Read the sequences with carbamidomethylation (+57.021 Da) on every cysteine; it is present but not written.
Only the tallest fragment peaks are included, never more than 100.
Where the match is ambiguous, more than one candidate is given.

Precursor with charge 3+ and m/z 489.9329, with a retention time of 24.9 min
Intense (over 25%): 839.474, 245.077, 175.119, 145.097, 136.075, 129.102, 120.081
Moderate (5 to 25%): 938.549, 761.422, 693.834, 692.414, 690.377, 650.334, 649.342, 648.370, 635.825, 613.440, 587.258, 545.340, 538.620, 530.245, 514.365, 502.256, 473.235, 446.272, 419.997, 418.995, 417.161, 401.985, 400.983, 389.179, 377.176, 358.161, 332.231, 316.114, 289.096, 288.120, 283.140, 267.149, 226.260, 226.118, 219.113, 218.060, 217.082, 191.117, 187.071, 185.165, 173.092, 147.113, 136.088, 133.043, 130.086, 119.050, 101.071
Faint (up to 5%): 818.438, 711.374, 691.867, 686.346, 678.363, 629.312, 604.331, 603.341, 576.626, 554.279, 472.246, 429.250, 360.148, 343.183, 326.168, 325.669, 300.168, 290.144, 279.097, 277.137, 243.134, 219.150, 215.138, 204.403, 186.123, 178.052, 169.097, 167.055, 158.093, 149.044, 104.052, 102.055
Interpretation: TADELVFFVNGKK
Certainty: 0.99
Close rivals: nothing close
Mods: none; Monoisotopic mass: 1466.7769 Da; Mass error: -0.0 ppm; Matched intensity: 41%; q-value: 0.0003
Matched peaks: y1 at 147.11 | y3 at 332.23 | y4 at 446.27 | y5 at 545.34 | y6 at 692.41 | y7 at 839.47 | y8 at 938.55 | b2 at 173.09 | b3 at 288.12 | b4 at 417.16 | b5 at 530.25 | b6 at 629.31 | y1-H2O at 129.10 | y1-NH3 at 130.09 | y4-NH3 at 429.25 | a2 at 145.10 | NGK internal at 300.17 | ADE internal at 316.11 | DEL internal at 358.16 | imm E at 102.06 | imm F at 120.08

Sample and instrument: Proteins were cut into peptides with trypsin. For these measurements the instrument was Orbitrap Exploris 480.